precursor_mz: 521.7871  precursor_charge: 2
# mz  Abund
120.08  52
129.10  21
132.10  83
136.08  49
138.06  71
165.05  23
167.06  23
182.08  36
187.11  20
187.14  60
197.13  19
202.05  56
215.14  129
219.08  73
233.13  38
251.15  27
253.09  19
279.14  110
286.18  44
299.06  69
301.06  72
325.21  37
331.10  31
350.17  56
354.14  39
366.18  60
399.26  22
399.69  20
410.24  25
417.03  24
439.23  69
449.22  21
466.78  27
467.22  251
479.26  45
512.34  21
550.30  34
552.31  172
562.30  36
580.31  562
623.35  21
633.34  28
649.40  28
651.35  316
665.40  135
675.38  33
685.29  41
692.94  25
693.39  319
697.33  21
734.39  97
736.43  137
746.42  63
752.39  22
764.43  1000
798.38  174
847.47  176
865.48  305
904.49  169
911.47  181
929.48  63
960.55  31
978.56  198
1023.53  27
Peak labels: 132.10 (y_1 +L); 279.14 (y_2 +M(ox)); 350.17 (y_3 +A); 929.48 (y_8); 215.14 (b_2 +IT); 467.22 (b_4 +DH); 580.31 (b_5 +L); 693.39 (b_6 +I); 764.43 (b_7 +A); 911.47 (b_8 +M(ox)); 286.18 (y_3-CH4SO); 399.26 (y_4-CH4SO); 512.34 (y_5-CH4SO); 649.40 (y_6-CH4SO); 865.48 (y_8-CH4SO); 197.13 (b_2-H2O); 449.22 (b_4-H2O); 562.30 (b_5-H2O); 675.38 (b_6-H2O); 746.42 (b_7-H2O); 847.47 (b_8-CH4SO); 187.14 (a_2); 439.23 (a_4); 552.31 (a_5); 665.40 (a_6); 736.43 (a_7); 219.08 (int(AM(ox))); 251.15 (int(HL)); 253.09 (int(DH)); 354.14 (int(TDH)); 366.18 (int(DHL)); 479.26 (int(DHLI))
Top hit: ITDHLIAM(ox)L, probability 0.99
Theoretical neutral mass: 1041.5529 Da | Intensity explained: 70% | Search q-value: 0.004 | From protein: Armadillo repeat-containing protein 8 (ARMC8, Q8IUR7) | Position in protein: 320-328 | Neutral mass: 1041.560 Da

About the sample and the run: Taxon: Homo sapiens. Conditions of this sample: strain: C1R.B*35:01; material: B-lymphoblastoid cells; genotype: transfected with HLA-B*35:01; treatment: uninfected; extract: HLA class I peptides immunopurified with W6/32 antibody; fraction: pool 4. Note that the peptides were measured with no protease digestion. Instrument | Q Exactive.